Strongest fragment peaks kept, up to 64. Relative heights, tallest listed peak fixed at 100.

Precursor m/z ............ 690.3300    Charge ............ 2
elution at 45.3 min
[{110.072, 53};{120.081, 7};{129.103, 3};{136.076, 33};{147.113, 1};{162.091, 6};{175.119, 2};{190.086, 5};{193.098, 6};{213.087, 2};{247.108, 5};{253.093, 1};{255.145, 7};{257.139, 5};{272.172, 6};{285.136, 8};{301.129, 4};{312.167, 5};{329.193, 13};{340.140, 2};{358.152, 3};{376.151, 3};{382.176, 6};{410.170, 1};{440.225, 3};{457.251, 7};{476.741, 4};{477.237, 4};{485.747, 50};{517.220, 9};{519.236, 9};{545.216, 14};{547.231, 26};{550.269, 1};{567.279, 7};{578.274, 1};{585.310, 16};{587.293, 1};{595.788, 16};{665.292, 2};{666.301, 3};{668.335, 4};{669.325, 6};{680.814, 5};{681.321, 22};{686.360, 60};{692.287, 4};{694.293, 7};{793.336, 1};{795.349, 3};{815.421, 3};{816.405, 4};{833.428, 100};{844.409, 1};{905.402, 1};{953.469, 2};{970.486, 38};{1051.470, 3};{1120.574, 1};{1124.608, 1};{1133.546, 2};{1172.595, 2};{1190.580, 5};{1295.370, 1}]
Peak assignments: 175.119: y1 +R, 272.172: y2 +P, 329.193: y3 +G, 457.251: y4 +Q, 585.310: y5 +Q, 686.360: y6 +T, 833.428: y7 +F, 970.486: y8 +H, 485.747: y8²⁺, 1133.546: y9 +Y, 567.279: y9²⁺, 1190.580: y10 +G, 595.788: y10²⁺, 190.086: b1 +(ac)-F, 247.108: b2 +G, 410.170: b3 +Y, 547.231: b4 +H, 694.293: b5 +F, 795.349: b6 +T, 1051.470: b8 +QQ, 255.145: y2-NH3, 312.167: y3-NH3, 440.225: y4-NH3, 669.325: y6-NH3, 815.421: y7-H2O, 816.405: y7-NH3, 953.469: y8-NH3, 476.741: y8-H2O²⁺, 477.237: y8-NH3²⁺, 905.402: b7-H2O, 162.091: a1, 382.176: a3, 519.236: a4, 666.301: a5, 681.321: precursor-H2O²⁺, 257.139: int HF-CO, 285.136: int HF, 301.129: int YH, 358.152: int GYH, 110.072: immonium H, 120.081: immonium F, 136.076: immonium Y
Proposed peptide: (ac)-FGYHFTQQGPR
Certainty: almost certain, 99%
Elemental formula: C64H86N18O17; Theoretical neutral mass: 1378.6418 Da; Intensity explained: 89%; Measured neutral mass: 1378.645 Da; Order not shown by the fragments: none

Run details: Species: Homo sapiens. Enzyme: trypsin. Fragmentation was carried out by HCD.